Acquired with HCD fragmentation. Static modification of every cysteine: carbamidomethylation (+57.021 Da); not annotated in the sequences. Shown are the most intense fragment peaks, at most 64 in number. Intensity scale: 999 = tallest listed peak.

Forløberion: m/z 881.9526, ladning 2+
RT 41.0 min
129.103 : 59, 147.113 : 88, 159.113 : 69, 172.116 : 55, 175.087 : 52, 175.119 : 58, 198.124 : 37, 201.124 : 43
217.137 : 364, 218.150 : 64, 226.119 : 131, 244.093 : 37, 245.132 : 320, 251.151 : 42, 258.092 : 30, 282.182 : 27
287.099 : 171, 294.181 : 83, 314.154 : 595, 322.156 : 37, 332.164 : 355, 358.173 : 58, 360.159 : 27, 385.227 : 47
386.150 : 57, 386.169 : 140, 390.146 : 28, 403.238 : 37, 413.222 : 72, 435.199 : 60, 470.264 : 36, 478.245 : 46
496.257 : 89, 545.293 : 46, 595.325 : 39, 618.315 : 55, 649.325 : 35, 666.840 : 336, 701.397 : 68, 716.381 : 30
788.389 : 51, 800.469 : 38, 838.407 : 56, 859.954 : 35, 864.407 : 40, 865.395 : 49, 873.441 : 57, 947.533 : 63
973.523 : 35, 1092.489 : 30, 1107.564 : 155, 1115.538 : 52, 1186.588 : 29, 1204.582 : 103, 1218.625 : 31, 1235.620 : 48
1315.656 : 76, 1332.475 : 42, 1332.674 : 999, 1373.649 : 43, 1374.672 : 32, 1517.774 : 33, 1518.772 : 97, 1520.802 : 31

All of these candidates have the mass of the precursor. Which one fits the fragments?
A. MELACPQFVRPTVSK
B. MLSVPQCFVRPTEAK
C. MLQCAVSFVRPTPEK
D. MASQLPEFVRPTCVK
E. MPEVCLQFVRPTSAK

The answer is B.

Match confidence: almost certain
Peaks accounted for:
129.103  y1-H2O
147.113  y1
198.124  internal-PQ-CO
201.124  y2-NH3
217.137  a2
218.150  y2
226.119  internal-PQ
245.132  b2
314.154  b3-H2O
332.164  b3
386.150  internal-PQC
413.222  b4-H2O
545.293  y5
618.315  y10++
666.840  y11++
701.397  y6
716.381  y12++
788.389  internal-PQCFVR
800.469  y7
873.441  prec-NH3++
947.533  y8
1107.564  y9
1218.625  b10
1235.620  y10
1315.656  b11
1332.674  y11
1518.772  y13